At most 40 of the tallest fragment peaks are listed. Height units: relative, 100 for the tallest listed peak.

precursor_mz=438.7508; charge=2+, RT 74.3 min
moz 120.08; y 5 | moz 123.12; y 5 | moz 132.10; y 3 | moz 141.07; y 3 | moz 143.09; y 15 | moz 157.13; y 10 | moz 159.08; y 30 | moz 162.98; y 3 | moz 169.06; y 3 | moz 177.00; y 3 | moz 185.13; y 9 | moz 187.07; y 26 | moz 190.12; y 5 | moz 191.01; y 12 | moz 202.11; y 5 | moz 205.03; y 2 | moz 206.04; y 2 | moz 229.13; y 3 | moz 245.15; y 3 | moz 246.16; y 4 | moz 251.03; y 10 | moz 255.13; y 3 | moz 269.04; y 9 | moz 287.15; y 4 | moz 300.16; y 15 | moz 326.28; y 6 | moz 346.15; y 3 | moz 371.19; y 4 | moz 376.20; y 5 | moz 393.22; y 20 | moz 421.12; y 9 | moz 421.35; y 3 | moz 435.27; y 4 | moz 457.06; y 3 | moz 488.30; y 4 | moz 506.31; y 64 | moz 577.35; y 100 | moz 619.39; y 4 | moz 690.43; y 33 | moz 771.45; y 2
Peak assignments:
y2 246.16
y3 393.22
y4 506.31
y5 577.35
y6 690.43
b2 187.07
b3 300.16
b4 371.19
y2-17 229.13
y3-17 376.20
y4-18 488.30
b2-18 169.06
a2 159.08
AL-28 internal 157.13
AL internal 185.13
immonium F 120.08
Proposed peptide: DALALFRA
Confidence: high, 99%
PTMs: none; Elemental formula: C40H65N11O11; Calculated monoisotopic mass: 875.4865 Da; Precursor error: +0.6 ppm; Intensity explained: 73%; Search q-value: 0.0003; Protein match: Ras GTPase-activating-like protein IQGAP1 (IQGAP1, P46940); Location: 320-327; Protein's organism: Homo sapiens; Order taken from the database: D1-A2, R7-A8

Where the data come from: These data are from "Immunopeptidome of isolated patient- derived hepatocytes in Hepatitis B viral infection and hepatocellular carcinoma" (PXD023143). Sample source (organism): Homo sapiens. Recorded for this sample: extract: HLA-I bound peptides (immunoprecipitation). Protease: none. Precursors were fragmented using HCD; instrument: Orbitrap Fusion Lumos.